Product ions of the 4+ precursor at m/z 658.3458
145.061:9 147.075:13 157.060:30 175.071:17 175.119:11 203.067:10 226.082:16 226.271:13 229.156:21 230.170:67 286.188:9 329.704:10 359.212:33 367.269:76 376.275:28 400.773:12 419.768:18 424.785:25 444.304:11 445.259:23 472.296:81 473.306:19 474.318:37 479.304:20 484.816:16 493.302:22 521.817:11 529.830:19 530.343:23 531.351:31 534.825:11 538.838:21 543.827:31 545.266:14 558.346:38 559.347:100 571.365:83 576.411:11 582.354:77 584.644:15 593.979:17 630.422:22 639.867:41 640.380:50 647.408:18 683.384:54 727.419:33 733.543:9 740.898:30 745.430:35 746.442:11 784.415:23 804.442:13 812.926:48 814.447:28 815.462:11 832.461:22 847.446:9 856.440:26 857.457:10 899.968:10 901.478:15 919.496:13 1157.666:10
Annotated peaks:
| m/z | ion |
|---|---|
| 376.275 | y1 +K[+229.1629] |
| 367.269 | y2^2 +K[+229.1629] |
| 424.785 | y3^2 +D |
| 474.318 | y4^2 +V |
| 538.838 | y5^2 +E |
| 582.354 | y6^2 +S |
| 639.867 | y7^2 +D |
| 683.384 | y8^2 +S |
| 740.898 | y9^2 +D |
| 784.415 | y10^2 +S |
| 812.926 | y11^2 +G |
| 856.440 | y12^2 +S |
| 359.212 | b1 +[+229.1629]-E |
| 472.296 | b2 +L |
| 571.365 | b3 +V |
| 745.430 | b5 +SS |
| 832.461 | b6 +S |
| 919.496 | b7 +S |
| 529.830 | y5-18^2 |
| 640.380 | b4-18 |
| 727.419 | b5-18 |
| 814.447 | b6-18 |
| 901.478 | b7-18 |
| 444.304 | a2 |
| 145.061 | int SG |
| 147.075 | int SS-28 |
| 157.060 | int SS-18 |
| 175.071 | int SS |
| 203.067 | int SD |
| 230.170 | tag ion |
Rank 1: [+229.1629]-ELVSSSSSGSDSDSEVDK[+229.1629]K[+229.1629]
How sure: 0.99
Formula: C100[13C]12H187N24[15N]3O44
Monoisotopic mass: 2629.3539 Da
Precursor error: +0.1 ppm
Matched intensity: 62%
Bonds covered: 17 of 18
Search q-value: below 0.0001
Protein: Activated RNA polymerase II transcriptional coactivator p15 (SUB1, P53999)
Location: 6-24
Taxon: Homo sapiens

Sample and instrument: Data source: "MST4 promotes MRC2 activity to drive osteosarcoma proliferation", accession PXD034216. Taxonomy: Homo sapiens. Experimental condition: strain: SaOS-2; material: osteosarcoma cells; tmt mix: MST4 overexpression and empty vector control, three replicates each. Protein cleavage by trypsin. MS/MS on Orbitrap Fusion, fragmentation by HCD.